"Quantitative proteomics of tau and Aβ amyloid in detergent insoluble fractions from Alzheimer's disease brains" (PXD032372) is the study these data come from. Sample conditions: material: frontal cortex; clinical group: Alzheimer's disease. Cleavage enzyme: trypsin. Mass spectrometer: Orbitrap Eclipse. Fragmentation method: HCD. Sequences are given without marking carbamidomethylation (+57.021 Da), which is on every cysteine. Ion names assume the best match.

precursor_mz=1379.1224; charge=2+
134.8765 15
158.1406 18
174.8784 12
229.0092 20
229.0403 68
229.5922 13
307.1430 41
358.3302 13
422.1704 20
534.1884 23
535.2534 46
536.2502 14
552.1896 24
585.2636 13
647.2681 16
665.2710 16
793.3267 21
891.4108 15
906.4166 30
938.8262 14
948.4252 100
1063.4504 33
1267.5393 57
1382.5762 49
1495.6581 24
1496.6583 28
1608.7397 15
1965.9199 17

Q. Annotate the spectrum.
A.
ion	m/z
y2	307.1430
y3	422.1704
y4	535.2534
y7	891.4108
y8	948.4252
y9	1063.4504
y11	1267.5393
y12	1382.5762
y13	1495.6581
y14	1608.7397
b5	552.1896
b6	665.2710
b7	793.3267
b8	906.4166
b5-H2O	534.1884
b6-H2O	647.2681
y13 isotope	1496.6583

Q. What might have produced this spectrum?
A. DGESYLQLQDLLDGFDGPCVLDCK (99%)

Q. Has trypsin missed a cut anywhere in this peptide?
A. Zero missed sites.

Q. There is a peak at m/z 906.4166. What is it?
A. m/z: 906.4166 | Ion: b8 | Description: the first 8 residues (DGESYLQL), charge 1+

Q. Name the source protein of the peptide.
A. Inositol-trisphosphate 3-kinase A (ITPKA, P23677), residues 241 to 264.